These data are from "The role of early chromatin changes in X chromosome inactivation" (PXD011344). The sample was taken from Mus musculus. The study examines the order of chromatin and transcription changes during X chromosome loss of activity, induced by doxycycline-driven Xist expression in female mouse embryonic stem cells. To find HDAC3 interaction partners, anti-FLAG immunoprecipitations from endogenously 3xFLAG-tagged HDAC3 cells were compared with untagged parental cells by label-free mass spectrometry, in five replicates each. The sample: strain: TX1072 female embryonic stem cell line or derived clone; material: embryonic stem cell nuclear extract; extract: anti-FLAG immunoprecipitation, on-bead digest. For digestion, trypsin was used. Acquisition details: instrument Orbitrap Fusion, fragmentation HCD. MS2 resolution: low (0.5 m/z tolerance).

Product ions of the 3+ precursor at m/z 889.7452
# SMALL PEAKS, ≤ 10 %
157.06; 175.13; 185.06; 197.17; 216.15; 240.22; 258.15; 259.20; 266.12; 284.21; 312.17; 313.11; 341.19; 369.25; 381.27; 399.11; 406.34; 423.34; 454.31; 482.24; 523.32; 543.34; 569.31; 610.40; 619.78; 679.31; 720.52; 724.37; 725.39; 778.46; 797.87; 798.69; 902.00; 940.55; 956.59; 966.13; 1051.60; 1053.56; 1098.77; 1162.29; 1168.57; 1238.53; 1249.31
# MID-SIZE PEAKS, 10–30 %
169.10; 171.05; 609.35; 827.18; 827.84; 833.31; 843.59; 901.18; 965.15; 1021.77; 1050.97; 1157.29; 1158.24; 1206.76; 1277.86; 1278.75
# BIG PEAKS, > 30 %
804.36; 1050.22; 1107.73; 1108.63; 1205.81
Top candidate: LGSPVDGLQDMDRDDLTDDSVFTR [near certain, 99%]
Intensity explained: 66%
Bonds covered: 18 of 23
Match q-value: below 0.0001
Organism: Mus musculus
Observed mass: 2666.214 Da
Stretches of unproven order: M11-D12, R13-D14, T17-D18, S20-V21, F22-T23
Interpreted peaks: 804.36 (y21(3+)) | 1107.73 (y19(2+)) | 1050.22 (y18(2+)) | 1205.81 (y21(2+)) | 1157.29 (y20(2+)) | 965.15 (y16(2+)) | 833.31 (y22(3+)) | 1277.86 (y23(2+)) | 901.18 (y15(2+)) | 1021.77 (y17(2+)) | 609.35 (y5) | 843.59 (y14(2+)) | 171.05 (b2) | 1053.56 (y9) | 720.52 (y12(2+)) | 258.15 (b3) | 940.55 (y8) | 724.37 (y6) | 1249.31 (y22(2+)) | 610.40 (y5 isotope) | 1168.57 (y10) | 454.31 (b5) | 725.39 (y6 isotope) | 175.13 (y1) | 569.31 (b6) | 157.06 (y1-18) | 423.34 (y3) | 240.22 (b3-18)